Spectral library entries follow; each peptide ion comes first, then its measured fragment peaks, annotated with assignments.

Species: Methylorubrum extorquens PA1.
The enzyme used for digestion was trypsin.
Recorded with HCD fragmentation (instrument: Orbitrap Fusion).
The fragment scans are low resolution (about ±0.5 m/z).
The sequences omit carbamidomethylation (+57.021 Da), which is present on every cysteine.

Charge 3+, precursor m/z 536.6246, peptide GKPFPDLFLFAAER
[
120.16 (988) (imm. F)
129.19 (336)
130.04 (132)
149.14 (164)
175.13 (259) (y1)
181.14 (126)
186.15 (143) (b2)
199.14 (188)
201.10 (159)
207.18 (932)
213.12 (135)
217.07 (147)
233.29 (188)
235.10 (250)
280.91 (436)
288.03 (131)
298.01 (413)
299.00 (849)
300.08 (232)
315.38 (140)
344.97 (126)
350.39 (130)
372.25 (173)
374.07 (170)
375.13 (452) (y3)
399.16 (125)
414.83 (323)
416.02 (229)
417.10 (181)
419.21 (169)
428.72 (162)
437.22 (144)
446.23 (811) (y4)
447.17 (242) (y4 isotope)
456.38 (166)
458.46 (151)
464.42 (177)
473.24 (270)
486.18 (166)
499.99 (134)
503.22 (208)
504.10 (242)
512.92 (151)
529.78 (148)
532.26 (160)
545.34 (282)
593.29 (1000) (y5)
594.47 (435) (y5 isotope)
616.47 (574)
630.17 (126)
706.51 (414) (y6)
707.49 (197) (y6 isotope)
739.48 (153)
747.56 (331)
748.56 (286)
749.40 (161)
755.58 (227)
858.51 (235)
902.64 (280)
903.53 (185)
927.57 (217)
928.58 (302)
945.62 (135)
946.56 (190)
]
Confidence: secure

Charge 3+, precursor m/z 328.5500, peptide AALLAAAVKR
[
115.17 (540) (a2)
116.17 (80)
120.25 (139)
129.19 (287)
130.17 (211)
134.14 (66)
135.14 (141)
136.17 (130)
143.11 (313) (b2)
147.16 (121)
151.55 (94)
154.98 (66)
157.06 (388) (y1-H2O)
158.05 (131)
160.07 (141)
166.13 (381)
175.05 (1000) (y1)
176.10 (92)
176.92 (200)
185.11 (327)
188.44 (106)
193.65 (69)
194.82 (65)
197.12 (62)
199.22 (487)
200.23 (69)
201.29 (65)
208.46 (62)
214.31 (195)
215.17 (94)
227.13 (196)
237.29 (183) (y4²⁺)
240.28 (58)
247.98 (64)
251.15 (58)
253.05 (96)
256.10 (86) (b3 or b6²⁺)
272.61 (181) (y5²⁺)
273.30 (156)
285.13 (60) (y2-H2O)
286.16 (133) (y2-NH3)
293.13 (70)
298.33 (123)
302.04 (339)
303.10 (156)
308.37 (196) (y6²⁺)
310.25 (89)
317.30 (63)
319.14 (198)
320.15 (62)
331.14 (181)
365.06 (116) (y7²⁺)
402.22 (262) (y3)
403.38 (66) (y3 isotope)
436.26 (61)
473.38 (290) (y4)
474.43 (90) (y4 isotope)
527.26 (59)
544.37 (512) (y5)
545.46 (229) (y5 isotope)
615.41 (702) (y6)
616.46 (331) (y6 isotope)
728.48 (136) (y7)
729.61 (71) (y7 isotope)
]
Confidence: secure

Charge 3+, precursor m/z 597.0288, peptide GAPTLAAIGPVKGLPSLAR
[
129.24 (197) (b2)
147.18 (106)
159.24 (131)
171.19 (128)
181.08 (107)
187.16 (97)
199.14 (299)
214.06 (365)
215.21 (144)
226.06 (109) (b3)
360.79 (151)
367.14 (213)
397.64 (108)
422.10 (127)
446.14 (98) (y4)
488.20 (96)
488.93 (221)
503.08 (193)
517.46 (98)
519.70 (197) (y10²⁺)
522.03 (149)
543.18 (488) (y5)
544.47 (131)
547.84 (298) (y11²⁺)
548.49 (119)
551.16 (178)
553.16 (117)
554.49 (852) (y17³⁺)
555.28 (107)
567.59 (217) (b13²⁺)
570.07 (152)
583.60 (122)
588.55 (94)
603.64 (135)
604.35 (240) (y12²⁺)
614.57 (146)
630.85 (104)
632.53 (187)
637.40 (103)
638.46 (131) (y6-H2O)
640.02 (421) (y13²⁺)
653.85 (111)
664.40 (163)
671.74 (93)
675.57 (706) (y14²⁺)
676.36 (109)
687.24 (108)
724.81 (281)
731.07 (238)
732.05 (1000) (y15²⁺)
733.02 (625)
763.73 (114)
773.90 (188)
775.08 (167)
782.59 (729) (y16²⁺)
788.13 (294)
789.24 (114)
793.46 (171)
831.16 (366) (y17²⁺)
832.28 (93)
840.93 (103)
1033.56 (194)
1054.60 (95)
1094.62 (115) (y11)
]
Confidence: secure

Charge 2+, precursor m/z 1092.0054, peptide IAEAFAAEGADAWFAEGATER
[
169.10 (562)
174.92 (280) (y1)
191.17 (416)
219.04 (297)
268.24 (284)
314.23 (365) (b3)
361.05 (285)
385.23 (313) (b4)
389.89 (280)
401.28 (409)
419.27 (275)
445.23 (491)
490.23 (1000)
491.89 (457)
514.22 (306)
533.31 (933) (y5)
550.49 (398)
557.96 (427)
561.35 (508)
595.47 (311)
603.35 (308) (b6)
608.58 (332)
610.35 (397)
662.40 (599) (y6)
674.56 (374) (b7)
687.45 (434)
700.44 (454)
733.50 (638) (y7)
747.91 (562)
762.61 (276)
790.78 (714)
796.16 (277)
797.57 (270)
808.49 (411)
819.70 (329)
860.88 (575)
880.53 (875) (y8)
881.57 (404) (y8 isotope)
885.75 (285)
921.47 (270)
922.19 (365)
923.59 (289)
926.75 (387)
945.53 (285)
959.23 (326)
976.20 (463)
986.15 (294)
994.93 (311)
1018.71 (598)
1020.42 (314)
1066.65 (789) (y9)
1068.49 (571)
1070.96 (765)
1071.64 (354)
1105.48 (442)
1132.60 (285)
1142.06 (516)
1143.32 (381)
1166.59 (344)
1207.32 (316)
1252.66 (551) (y11)
1380.84 (572) (y13)
1510.09 (304) (y14)
1581.07 (508) (y15)
]
Confidence: secure

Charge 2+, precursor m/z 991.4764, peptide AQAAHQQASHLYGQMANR
[
271.04 (214)
272.17 (241) (y2-NH3)
324.96 (270)
360.21 (169) (y3)
451.54 (261)
479.29 (285) (b5)
489.49 (156)
492.29 (151)
502.55 (187)
522.72 (238)
537.59 (213)
548.80 (157)
564.66 (309)
579.27 (228) (a6)
607.29 (190) (b6)
639.63 (234)
643.80 (161)
667.93 (195)
677.27 (170)
682.79 (160)
691.43 (151)
700.69 (169)
704.51 (171)
706.36 (219)
711.36 (324)
719.19 (237)
720.16 (153)
735.61 (324) (b7)
738.72 (353)
747.29 (724)
748.37 (152)
752.60 (151) (y13²⁺)
771.48 (221)
778.08 (295)
790.14 (209)
802.60 (177)
821.55 (640)
839.46 (201) (y7)
840.68 (215)
856.91 (270)
857.91 (226)
892.44 (429)
893.36 (194)
910.28 (217)
937.48 (217)
938.31 (157)
953.70 (215)
955.95 (163) (y17²⁺)
957.37 (194)
962.31 (316)
969.47 (206)
975.01 (351)
982.82 (251) (p-H2O²⁺)
983.67 (1000)
1024.47 (179)
1089.47 (207) (y9)
1090.44 (273)
1144.72 (196)
1176.71 (396) (y10)
1177.66 (262) (y10 isotope)
1247.66 (286) (y11)
1359.01 (173)
1377.71 (180)
1503.82 (170) (y13)
]
Confidence: secure